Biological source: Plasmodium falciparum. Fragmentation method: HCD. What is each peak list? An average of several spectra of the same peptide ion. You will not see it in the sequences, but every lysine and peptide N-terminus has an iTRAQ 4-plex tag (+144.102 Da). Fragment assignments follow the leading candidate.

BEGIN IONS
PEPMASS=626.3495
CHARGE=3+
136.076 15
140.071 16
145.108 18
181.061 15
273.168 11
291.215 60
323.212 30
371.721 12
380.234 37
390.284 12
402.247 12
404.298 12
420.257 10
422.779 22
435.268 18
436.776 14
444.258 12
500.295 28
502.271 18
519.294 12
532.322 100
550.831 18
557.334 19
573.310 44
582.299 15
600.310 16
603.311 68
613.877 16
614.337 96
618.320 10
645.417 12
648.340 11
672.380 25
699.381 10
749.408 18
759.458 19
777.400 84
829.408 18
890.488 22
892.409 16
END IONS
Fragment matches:
| m/z | ion |
|---|---|
| 291.215 | y1 +K |
| 648.340 | y4 +ENN |
| 892.409 | y6 +DE |
| 645.417 | b3 +KLD |
| 323.212 | b3++ |
| 759.458 | b4 +N |
| 380.234 | b4++ |
| 436.776 | b5++ +I |
| 550.831 | b7++ +ID |
| 502.271 | y3-NH3 |
| 371.721 | b4-NH3++ |
| 145.108 | intact tag |
Putative IDs:
#1 KLDNIIDEENNK (confident, 99%)
Matched intensity: 26%; Stretches of unproven order: K1-D3, E9-N11